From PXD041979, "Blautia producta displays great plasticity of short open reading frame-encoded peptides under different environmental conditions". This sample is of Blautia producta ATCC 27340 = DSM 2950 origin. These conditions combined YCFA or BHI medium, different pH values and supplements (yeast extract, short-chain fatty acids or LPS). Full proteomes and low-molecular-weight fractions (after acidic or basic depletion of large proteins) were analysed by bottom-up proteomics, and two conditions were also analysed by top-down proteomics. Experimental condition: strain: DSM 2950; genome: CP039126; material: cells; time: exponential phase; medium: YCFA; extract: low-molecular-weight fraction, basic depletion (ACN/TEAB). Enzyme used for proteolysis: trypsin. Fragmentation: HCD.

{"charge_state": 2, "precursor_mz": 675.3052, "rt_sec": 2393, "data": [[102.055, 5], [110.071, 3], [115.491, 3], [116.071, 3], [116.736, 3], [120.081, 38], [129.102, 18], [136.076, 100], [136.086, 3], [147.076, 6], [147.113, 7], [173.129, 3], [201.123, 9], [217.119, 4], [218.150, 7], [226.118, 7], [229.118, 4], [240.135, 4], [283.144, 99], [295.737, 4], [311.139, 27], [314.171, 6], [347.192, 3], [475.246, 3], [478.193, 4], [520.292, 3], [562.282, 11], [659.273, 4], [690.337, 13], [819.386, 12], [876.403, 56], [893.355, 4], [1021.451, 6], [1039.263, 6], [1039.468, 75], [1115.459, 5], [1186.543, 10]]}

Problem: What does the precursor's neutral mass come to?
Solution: (m/z − 1.00728) × 2 = 1348.596 Da.

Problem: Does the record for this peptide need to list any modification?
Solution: None to report.

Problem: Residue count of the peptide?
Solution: The peptide is 11 residues long.

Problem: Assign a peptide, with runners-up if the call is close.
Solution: YFYGEQSQEAK
Certainty: confident

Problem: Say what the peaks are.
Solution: 147.113 y1, 218.150 y2, 347.192 y3, 475.246 y4, 562.282 y5, 690.337 y6, 819.386 y7, 876.403 y8, 1039.468 y9, 1186.543 y10, 311.139 b2, 129.102 y1-H2O, 201.123 y2-NH3, 1021.451 y9-H2O, 283.144 a2, 478.193 internal YGEQ, 102.055 imm E, 120.081 imm F, 136.076 imm Y

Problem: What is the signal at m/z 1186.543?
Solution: The annotation at m/z 1186.543 is y10, which stands for the last 10 residues (FYGEQSQEAK), charge 1+.

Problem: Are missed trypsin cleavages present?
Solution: Count: 0.